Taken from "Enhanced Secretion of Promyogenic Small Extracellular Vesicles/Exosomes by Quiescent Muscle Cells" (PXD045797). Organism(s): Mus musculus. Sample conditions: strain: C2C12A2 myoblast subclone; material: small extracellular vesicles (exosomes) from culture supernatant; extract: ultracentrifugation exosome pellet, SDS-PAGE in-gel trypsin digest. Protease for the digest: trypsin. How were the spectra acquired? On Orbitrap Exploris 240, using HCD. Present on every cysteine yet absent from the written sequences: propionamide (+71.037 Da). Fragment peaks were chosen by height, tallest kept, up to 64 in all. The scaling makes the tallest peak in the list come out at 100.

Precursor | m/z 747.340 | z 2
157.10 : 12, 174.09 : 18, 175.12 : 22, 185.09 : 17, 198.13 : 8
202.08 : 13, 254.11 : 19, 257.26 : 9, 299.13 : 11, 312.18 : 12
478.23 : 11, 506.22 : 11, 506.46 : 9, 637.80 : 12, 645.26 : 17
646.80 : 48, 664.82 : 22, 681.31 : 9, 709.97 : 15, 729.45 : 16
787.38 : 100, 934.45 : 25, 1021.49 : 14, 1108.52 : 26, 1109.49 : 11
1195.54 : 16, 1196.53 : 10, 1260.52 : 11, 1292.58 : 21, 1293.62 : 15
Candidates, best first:
- NSPSSSFPTNYHR - very strong, 99%
Chemical formula: C64H92N20O22; Monoisotopic mass: 1492.6695 Da; Intensity explained: 66%; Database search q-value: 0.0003; Neutral mass: 1492.665 Da
Matched peaks:
mz,ion
175.12,y1+
312.18,y2+
787.38,y6+
934.45,y7+
1021.49,y8+
1108.52,y9+
1195.54,y10+
646.80,y11++
202.08,b2+
299.13,b3+
637.80,y11-H2O++
681.31,y12-H2O++
174.09,a2+
157.10,internal SP-CO
185.09,internal SP
506.22,internal PSSSF